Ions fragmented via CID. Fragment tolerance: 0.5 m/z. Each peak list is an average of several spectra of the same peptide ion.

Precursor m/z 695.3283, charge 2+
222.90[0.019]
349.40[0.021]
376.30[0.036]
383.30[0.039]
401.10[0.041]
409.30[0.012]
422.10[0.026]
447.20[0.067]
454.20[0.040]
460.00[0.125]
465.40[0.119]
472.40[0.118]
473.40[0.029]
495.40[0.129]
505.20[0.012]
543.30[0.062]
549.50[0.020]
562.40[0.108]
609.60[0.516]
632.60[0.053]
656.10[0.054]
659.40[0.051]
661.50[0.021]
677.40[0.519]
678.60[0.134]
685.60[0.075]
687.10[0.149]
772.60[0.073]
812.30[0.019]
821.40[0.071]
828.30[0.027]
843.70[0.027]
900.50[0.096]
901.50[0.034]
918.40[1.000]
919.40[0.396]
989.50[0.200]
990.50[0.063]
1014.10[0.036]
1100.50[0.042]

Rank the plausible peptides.
GDVEAPGSDADTKK [near certain, 99%]

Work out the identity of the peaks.
376.30  y3
383.30  b4-H2O
401.10  b4
454.20  b5-H2O
460.00  y9²⁺
472.40  b5
495.40  y10²⁺
562.40  y5
609.60  y12²⁺
659.40  y6-H2O
677.40  y6
678.60  y6 isotope
821.40  y8
828.30  b9
900.50  y9-H2O
918.40  y9
919.40  y9 isotope
989.50  y10
990.50  y10 isotope
1100.50  y11-H2O

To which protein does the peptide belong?
Uncharacterized membrane protein C30D10.09c (SPBC30D10.09c, O14355), residues 202 to 215.

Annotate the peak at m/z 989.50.
m/z 989.50 is due to y10, that is, the last 10 residues (APGSDADTKK), charge 1+.